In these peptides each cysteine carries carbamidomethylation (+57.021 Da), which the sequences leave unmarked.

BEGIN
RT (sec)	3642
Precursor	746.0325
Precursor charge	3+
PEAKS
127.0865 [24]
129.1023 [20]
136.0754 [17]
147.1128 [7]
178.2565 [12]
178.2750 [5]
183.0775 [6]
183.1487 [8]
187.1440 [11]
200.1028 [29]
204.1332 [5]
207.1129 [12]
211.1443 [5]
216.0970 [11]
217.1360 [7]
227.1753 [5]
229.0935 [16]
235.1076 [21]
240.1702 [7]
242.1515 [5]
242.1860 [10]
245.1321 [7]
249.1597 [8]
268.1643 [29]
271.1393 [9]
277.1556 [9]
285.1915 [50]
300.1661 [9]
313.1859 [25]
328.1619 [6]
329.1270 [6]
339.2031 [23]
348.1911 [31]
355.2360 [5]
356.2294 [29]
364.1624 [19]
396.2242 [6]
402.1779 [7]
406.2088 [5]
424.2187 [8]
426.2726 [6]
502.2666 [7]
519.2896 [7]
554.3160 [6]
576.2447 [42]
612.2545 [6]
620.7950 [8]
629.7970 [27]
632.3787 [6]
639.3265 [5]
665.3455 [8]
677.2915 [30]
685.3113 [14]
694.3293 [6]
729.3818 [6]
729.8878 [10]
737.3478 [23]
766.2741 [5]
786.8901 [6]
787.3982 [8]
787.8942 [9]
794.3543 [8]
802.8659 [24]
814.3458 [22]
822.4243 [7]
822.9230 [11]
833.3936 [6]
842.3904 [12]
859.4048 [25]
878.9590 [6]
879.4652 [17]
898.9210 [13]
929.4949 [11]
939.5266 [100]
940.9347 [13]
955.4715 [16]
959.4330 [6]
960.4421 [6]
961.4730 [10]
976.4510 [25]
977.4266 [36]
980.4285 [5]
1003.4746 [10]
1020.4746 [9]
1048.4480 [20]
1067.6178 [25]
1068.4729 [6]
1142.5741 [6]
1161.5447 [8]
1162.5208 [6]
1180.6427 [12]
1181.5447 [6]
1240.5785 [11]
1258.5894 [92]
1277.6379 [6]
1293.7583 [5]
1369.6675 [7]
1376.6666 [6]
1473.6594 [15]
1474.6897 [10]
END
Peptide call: LK[Carbamyl]AYLMSQPLAYHTPDCGK (confidence 85%) or [Carbamyl]-LKAYLMSQPLAYHTPDCGK (confidence 5%)
Calculated mass: 2235.0816 Da
Precursor error: -2.7 ppm
Share of listed intensity explained: 59%
Bond coverage: 16 of 18
Neutral mass: 2235.076 Da
Fragment ions, assuming the first:
1258.59,y11
285.19,b2
576.24,y5
977.43,y8
348.19,AYL internal
677.29,y6
356.23,b3
268.16,b2-NH3
629.80,y11++
976.45,y17++
859.40,y15++
802.87,y14++
339.20,b3-NH3
737.35,y13++
814.35,y7
235.11,AY internal
129.10,y1-H2O
1048.45,y9
364.16,y3
879.47,b15++
136.08,immonium Y
1473.66,y13
685.31,y12-NH3++
940.93,y16++
207.11,AY-CO internal
1240.58,y11-H2O
822.92,b14-NH3++ M+1
216.10,SQ internal
961.47,b8-NH3
277.16,YL internal
620.80,y11-H2O++
1161.54,y10
794.35,y14-NH3++
183.15,PL-CO internal
249.16,YL-CO internal
822.42,b14-NH3++
502.27,b4-NH3
147.11,y1
519.29,b4
245.13,LM internal
217.14,LM-CO internal
402.18,YHT internal
632.38,b5
211.14,PL internal
406.21,K[Carbamyl]AY internal
204.13,y2

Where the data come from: The sample material stems from Mus musculus. Sample conditions: material: liver; time: adult; extract: 80S ribosome (monosome) proteins. Digestion: trypsin. Instrument = Orbitrap Fusion Lumos; fragmentation = HCD.